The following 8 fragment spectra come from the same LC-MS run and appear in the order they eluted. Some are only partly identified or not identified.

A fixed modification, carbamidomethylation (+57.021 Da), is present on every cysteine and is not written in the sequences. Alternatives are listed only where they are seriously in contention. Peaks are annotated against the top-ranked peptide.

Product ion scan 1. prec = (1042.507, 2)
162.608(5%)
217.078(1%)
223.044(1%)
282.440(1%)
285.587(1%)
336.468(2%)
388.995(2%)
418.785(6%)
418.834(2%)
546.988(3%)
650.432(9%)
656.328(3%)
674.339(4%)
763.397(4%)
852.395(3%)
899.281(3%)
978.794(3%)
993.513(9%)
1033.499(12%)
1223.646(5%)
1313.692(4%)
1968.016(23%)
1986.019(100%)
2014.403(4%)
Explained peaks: b2 217.078, b6-H2O 656.328, b6 674.339, y7 763.397, precursor-H3PO4++ 993.513, precursor-H2O++ 1033.499, b11-H3PO4 1223.646
Peptide: ESLKTDPNRLS(+79.97)PVGSFEK
Est. probability: 50%
Other candidates: ESLKT(+79.97)DPNRLSPVGSFEK - 5%

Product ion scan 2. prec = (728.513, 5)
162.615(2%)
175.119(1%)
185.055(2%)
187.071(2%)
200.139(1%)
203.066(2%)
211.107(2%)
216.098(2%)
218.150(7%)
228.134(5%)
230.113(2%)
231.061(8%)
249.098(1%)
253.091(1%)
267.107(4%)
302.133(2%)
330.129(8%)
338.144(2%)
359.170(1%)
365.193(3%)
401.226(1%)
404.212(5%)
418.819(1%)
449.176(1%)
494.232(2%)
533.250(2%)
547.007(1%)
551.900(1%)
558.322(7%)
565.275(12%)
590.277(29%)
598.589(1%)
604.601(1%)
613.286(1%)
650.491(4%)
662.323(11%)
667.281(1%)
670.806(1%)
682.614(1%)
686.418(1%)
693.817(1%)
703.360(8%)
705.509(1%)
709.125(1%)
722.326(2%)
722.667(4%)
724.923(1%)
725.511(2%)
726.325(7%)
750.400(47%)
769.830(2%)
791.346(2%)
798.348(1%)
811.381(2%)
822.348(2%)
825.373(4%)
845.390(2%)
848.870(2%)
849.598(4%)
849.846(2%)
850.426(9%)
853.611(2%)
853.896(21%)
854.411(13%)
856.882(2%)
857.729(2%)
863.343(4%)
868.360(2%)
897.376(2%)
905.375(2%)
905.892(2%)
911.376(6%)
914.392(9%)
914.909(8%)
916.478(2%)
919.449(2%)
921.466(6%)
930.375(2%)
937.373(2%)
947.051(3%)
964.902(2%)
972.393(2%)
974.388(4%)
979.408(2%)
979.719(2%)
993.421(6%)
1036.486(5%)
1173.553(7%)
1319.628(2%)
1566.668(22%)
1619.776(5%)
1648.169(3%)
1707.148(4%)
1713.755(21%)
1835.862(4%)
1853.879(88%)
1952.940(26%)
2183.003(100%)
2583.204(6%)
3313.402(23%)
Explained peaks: a2 200.139, b2-NH3 211.107, y2 218.150, b2 228.134, int. HEA 338.144, b3 365.193, y4 404.212, int. APLS(+79.97) 449.176, b4 494.232, y5 533.250, b14+++ 551.900, b5 565.275, y6 590.277, b6 662.323, y7 703.360, y13++ 726.325, b13++ 769.830, y15-NH3++ 848.870, y8 850.426, b22+++ 868.360, b16-H2O++ 897.376, y16-H2O++ 905.375, y16-NH3++ 905.892, y16++ 914.392, y9 921.466, b24+++ 930.375, b25+++ 979.408, y18++ 993.421, y10 1036.486, y11 1173.553, y14 1566.668, y15 1713.755, y30-H3PO4 3313.402
Peptide: VQHEAPLS(+79.97)SKEHDDGTNFDYDHDAFLGEGEAK
Est. probability: 50%
Other candidates: VQHEAPLSS(+79.97)KEHDDGTNFDYDHDAFLGEGEAK - 45%

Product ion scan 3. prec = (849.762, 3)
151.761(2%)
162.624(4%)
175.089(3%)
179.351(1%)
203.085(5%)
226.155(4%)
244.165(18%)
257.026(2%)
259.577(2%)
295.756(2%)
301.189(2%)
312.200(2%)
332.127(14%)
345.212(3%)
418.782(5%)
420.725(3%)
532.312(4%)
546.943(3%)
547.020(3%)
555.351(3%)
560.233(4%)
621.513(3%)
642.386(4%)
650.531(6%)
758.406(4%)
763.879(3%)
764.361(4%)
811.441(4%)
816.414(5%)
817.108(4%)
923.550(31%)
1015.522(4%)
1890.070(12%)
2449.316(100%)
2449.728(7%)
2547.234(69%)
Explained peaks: a2 175.089, b2 203.085, y2-H2O 226.155, y2 244.165, b3 332.127, y3 345.212, y11-H3PO4++ 532.312, y5 555.351, b5 560.233, y6 642.386, b15-H3PO4++ 763.879, y16++ 816.414, precursor-H3PO4+++ 817.108, y9 923.550, b9 1015.522, y19-H3PO4 1890.070
Peptide: MAEVELKDVAGKDAS(+79.97)PAISPLTPK
Est. probability: 90%
Other candidates: nothing close

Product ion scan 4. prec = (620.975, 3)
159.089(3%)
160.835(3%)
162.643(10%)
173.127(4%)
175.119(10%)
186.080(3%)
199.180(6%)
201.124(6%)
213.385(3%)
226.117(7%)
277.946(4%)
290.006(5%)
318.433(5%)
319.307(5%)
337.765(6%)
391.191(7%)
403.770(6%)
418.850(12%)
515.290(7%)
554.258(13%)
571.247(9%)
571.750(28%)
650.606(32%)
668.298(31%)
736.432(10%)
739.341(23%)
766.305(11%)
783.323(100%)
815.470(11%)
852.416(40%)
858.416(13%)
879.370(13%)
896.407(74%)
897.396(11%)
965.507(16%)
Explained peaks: int. VT-CO 173.127, y1 175.119, int. VT 201.124, y3 391.191, y4 554.258, y5 668.298, b7 739.341, y6-NH3 766.305, y6 783.323, b8 852.416, y7-NH3 879.370, y7 896.407, b9 965.507
Peptide: KVTSS(+79.97)GVLLLDNYTDR
Est. probability: 45%
Other candidates: KVTS(+79.97)SGVLLLDNYTDR - 40%; KVT(+79.97)SSGVLLLDNYTDR - 15%

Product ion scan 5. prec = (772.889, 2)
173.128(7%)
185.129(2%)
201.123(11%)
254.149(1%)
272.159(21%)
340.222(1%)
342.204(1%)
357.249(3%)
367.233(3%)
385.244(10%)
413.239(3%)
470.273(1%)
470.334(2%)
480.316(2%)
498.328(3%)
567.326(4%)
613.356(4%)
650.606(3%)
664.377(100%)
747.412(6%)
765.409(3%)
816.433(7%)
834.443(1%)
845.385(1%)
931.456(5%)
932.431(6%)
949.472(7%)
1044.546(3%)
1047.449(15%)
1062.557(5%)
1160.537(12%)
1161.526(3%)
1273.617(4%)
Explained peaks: a2 173.128, int. LA 185.129, b2 201.123, b3-H2O 254.149, b3 272.159, int. LLD 342.204, a4 357.249, b4-H2O 367.233, b4 385.244, int. ALLD 413.239, y4 470.273, a5 470.334, b5-H2O 480.316, b5 498.328, y5 567.326, b6 613.356, y6 664.377, y7-H3PO4 747.412, y8-H3PO4 834.443, y7 845.385, y8 932.431, y9-H3PO4 949.472, y9 1047.449, y10-H3PO4 1062.557, y10 1160.537, b12 1273.617
Peptide: SLALLDST(+79.97)PPPTPR
Est. probability: 98%
Other candidates: nothing close

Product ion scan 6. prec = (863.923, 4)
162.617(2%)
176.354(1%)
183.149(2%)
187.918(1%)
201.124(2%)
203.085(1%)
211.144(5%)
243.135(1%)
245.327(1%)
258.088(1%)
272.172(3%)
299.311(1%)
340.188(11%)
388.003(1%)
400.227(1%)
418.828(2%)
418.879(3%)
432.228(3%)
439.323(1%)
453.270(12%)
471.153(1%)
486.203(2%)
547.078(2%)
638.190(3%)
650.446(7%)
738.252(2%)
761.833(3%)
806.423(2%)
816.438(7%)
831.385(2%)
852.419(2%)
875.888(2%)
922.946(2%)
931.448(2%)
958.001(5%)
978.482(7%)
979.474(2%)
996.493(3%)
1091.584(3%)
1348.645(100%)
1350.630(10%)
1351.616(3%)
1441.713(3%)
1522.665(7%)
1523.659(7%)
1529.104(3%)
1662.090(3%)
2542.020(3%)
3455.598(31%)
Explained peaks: int. PL-CO 183.149, int. TV 201.124, int. PL 211.144, int. LE 243.135, y2 272.172, int. PLE 340.188, y3 400.227, y8++ 432.228, int. PLEL 453.270, int. PCID 486.203, b13-NH3++ 761.833, y7 806.423, y15++ 852.419, y9 978.482, b17++ 996.493, y12 1348.645, b13-H3PO4 1441.713, b13-NH3 1522.665, b13-NH3 isotope 1523.659
Peptide: QES(+79.97)FTVERPTANVPLELIPCIDGPTAHQPR
Est. probability: 45%
Other candidates: QESFT(+79.97)VERPTANVPLELIPCIDGPTAHQPR - 25%; QESFTVERPT(+79.97)ANVPLELIPCIDGPTAHQPR - 15%

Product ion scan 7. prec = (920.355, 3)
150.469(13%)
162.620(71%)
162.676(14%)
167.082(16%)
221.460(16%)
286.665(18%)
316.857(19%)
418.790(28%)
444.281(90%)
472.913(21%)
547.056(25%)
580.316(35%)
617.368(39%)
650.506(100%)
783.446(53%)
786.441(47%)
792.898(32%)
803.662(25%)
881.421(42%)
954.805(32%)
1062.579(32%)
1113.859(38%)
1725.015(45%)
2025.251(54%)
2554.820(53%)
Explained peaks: y4 444.281, y10++ 580.316, y7 786.441, y9 1062.579
Peptide: QGS(+79.97)IDS(+79.97)DMEDSDCPYIENVPSIK
Est. probability: 20%
Other candidates: QGS(+79.97)IDSDMEDS(+79.97)DCPYIENVPSIK - 20%; QGSIDS(+79.97)DMEDS(+79.97)DCPYIENVPSIK - 20%

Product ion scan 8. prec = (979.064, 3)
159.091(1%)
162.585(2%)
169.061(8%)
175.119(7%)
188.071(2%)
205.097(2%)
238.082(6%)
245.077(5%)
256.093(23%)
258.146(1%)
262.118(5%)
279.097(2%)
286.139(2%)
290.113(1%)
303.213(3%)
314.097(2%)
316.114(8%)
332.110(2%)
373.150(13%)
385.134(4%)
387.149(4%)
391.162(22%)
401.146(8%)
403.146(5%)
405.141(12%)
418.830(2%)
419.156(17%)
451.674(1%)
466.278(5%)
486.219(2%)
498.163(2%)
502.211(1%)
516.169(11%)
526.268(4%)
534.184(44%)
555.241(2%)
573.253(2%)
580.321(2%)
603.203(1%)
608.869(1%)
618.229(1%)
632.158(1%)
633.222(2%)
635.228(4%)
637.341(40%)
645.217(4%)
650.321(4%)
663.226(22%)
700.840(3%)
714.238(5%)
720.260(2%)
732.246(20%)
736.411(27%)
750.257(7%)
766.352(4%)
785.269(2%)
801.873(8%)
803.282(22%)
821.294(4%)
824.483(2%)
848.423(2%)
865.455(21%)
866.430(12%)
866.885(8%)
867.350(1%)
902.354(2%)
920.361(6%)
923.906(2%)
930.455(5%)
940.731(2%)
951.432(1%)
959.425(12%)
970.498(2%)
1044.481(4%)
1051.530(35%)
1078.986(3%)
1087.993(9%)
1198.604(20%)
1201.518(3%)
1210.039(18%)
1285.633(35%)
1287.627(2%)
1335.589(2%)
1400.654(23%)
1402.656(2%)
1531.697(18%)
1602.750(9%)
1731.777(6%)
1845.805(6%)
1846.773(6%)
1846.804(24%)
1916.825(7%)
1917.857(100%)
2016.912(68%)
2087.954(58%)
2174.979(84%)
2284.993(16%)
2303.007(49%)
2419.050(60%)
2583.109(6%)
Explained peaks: W immonium 159.091, b2-H3PO4 169.061, y1 175.119, int. DE 245.077, b3-H3PO4 256.093, int. SAV 258.146, int. YD 279.097, int. VAD 286.139, y2 303.213, int. DES-H2O 314.097, int. ADE 316.114, int. DES 332.110, int. ADEA 387.149, int. DESA 403.146, int. AMDS 405.141, b4-H3PO4 419.156, y3 466.278, y8++ 526.268, b5-H3PO4 534.184, y4 580.321, b5 632.158, y5 637.341, b6-H3PO4 663.226, y11++ 700.840, y6 736.411, b7-H3PO4 750.257, y12++ 766.352, y13++ 801.873, b8-H3PO4 821.294, y7-NH3 848.423, y7 865.455, b9-H3PO4 920.361, y15++ 923.906, y16++ 959.425, y18++ 1044.481, y8 1051.530, y19-H2O++ 1078.986, y19++ 1087.993, y9 1198.604, y21-NH3++ 1201.518, y21++ 1210.039, y10 1285.633, y11 1400.654, y12 1531.697, y13 1602.750, y14 1731.777, y15 1846.804, y16 1917.857, y17 2016.912, y18 2087.954, y19 2174.979, y21 2419.050
Peptide: (+42.01)-S(+79.97)GSYDESAVADEAMDSFWEVGNYKR
Est. probability: 50%
Other candidates: (+42.01)-SGS(+79.97)YDESAVADEAMDSFWEVGNYKR - 45%

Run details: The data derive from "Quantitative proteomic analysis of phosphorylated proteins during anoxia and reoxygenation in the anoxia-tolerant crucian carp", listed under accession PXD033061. The biological source of the sample is Carassius carassius. Recorded for this sample: material: brain; extract: phosphopeptides (TiO2 enrichment). Protein digestion was performed with trypsin. MS/MS acquired on Q Exactive.